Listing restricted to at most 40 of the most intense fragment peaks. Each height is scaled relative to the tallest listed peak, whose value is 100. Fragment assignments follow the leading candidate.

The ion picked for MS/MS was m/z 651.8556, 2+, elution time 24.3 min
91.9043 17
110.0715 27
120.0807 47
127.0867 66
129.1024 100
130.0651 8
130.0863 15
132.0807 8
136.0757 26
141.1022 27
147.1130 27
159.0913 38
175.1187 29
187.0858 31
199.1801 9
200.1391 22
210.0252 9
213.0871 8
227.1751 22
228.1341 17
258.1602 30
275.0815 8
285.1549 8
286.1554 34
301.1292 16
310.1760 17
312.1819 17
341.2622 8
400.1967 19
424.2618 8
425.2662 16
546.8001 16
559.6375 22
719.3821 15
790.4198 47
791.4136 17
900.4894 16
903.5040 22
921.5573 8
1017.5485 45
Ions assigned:
m/z 129.1024: y1-H2O
m/z 130.0863: y1-NH3
m/z 147.1130: y1
m/z 159.0913: imm W
m/z 258.1602: a2
m/z 286.1554: b2
m/z 400.1967: b3
m/z 719.3821: y5
m/z 790.4198: y6
m/z 903.5040: y7
m/z 1017.5485: y8
Peptide call: VWNLANC[Carbamidomethyl]K[Carbamidomethyl]LK
Confidence: 70%
Close rivals: none of these 30%

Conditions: The sample originates from Homo sapiens. Paclitaxel-arrested 293T cells lysed, anti-FLAG immunoprecipitation, SDS-PAGE, in-gel tryptic digestion; nano-LC C18 120 min gradient, Q Exactive HF-X DDA, ion trap CID MS/MS; Sequest HT/Proteome Discoverer and SAINT scoring. Experimental condition: strain: HEK293T; material: cells; treatment: paclitaxel (mitotic arrest); time: mitosis; medium: DMEM with 10% fetal bovine serum; extract: anti-FLAG immunoprecipitation, in-gel digest. Enzymatic digestion was performed using trypsin. MS/MS fragmentation: HCD.